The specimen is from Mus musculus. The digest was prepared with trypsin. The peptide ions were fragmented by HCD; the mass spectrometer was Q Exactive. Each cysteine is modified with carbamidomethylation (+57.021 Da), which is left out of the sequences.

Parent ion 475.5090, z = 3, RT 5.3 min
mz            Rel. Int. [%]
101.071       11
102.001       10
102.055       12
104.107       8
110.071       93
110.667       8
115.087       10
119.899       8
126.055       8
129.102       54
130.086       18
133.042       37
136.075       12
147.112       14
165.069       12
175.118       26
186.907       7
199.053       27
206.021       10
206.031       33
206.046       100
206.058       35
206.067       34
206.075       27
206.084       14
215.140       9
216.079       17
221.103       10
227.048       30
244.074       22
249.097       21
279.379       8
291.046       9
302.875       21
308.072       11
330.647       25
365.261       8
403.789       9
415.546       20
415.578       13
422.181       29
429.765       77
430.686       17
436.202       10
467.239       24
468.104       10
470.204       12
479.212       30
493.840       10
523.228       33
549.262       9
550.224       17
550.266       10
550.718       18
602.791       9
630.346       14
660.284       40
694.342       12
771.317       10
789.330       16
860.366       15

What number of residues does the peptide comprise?
The peptide is 11 residues long.

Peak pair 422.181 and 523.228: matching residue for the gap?
That is a gap of 101.047, so it matches threonine (T) (residue mass 101.048).

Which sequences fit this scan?
CM[Oxidation]CPAEHTSCR
Match probability: 99%

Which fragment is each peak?
102.055 [imm(E)] | 110.071 [imm(H)] | 133.042 [a1] | 175.118 [y1] | 244.074 [b2-CH4SO] | 308.072 [b2] | 330.647 [y5++] | 422.181 [y3] | 430.686 [y7++] | 468.104 [b3] | 470.204 [y8-H2O++] | 479.212 [y8++] | 523.228 [y4] | 550.224 [y9-H2O++] | 550.718 [y9-NH3++] | 660.284 [y5] | 771.317 [y6-H2O] | 789.330 [y6] | 860.366 [y7]

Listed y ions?
y1, y3, y4, y5, y6, y7 and y8.

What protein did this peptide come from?
Fibulin-5 (Fbln5, Q9WVH9), residues 332 to 342.